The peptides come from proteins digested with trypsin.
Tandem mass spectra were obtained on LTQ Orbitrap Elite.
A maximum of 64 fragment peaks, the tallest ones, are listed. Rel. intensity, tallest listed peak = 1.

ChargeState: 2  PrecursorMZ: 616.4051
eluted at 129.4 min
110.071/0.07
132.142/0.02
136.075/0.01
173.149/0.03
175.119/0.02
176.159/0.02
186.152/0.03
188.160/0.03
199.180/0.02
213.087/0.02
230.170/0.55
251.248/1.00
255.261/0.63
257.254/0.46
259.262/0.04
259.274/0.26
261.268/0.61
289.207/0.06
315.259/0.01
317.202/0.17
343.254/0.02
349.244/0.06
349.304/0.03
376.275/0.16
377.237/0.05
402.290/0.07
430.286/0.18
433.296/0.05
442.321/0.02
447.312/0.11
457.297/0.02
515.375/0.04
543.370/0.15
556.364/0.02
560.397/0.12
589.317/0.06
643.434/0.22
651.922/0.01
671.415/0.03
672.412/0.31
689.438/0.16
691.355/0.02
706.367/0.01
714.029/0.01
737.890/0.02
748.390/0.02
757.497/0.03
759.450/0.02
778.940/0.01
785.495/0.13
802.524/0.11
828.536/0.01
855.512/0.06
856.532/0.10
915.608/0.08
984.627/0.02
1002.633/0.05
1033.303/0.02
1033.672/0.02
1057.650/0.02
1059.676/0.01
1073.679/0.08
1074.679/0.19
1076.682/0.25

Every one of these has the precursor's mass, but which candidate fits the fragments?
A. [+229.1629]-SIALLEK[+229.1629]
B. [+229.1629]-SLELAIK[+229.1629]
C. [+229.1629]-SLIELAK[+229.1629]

C fits best.

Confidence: confident
Ion assignments: 230.17 is whole tag | 289.21 is a(1) | 317.20 is b(1) | 376.28 is y(1) | 402.29 is a(2) | 430.29 is b(2) | 447.31 is y(2) | 515.38 is a(3) | 543.37 is b(3) | 560.40 is y(3) | 672.41 is b(4) | 689.44 is y(4) | 757.50 is a(5) | 785.50 is b(5) | 802.52 is y(5) | 828.54 is a(6) | 856.53 is b(6) | 915.61 is y(6)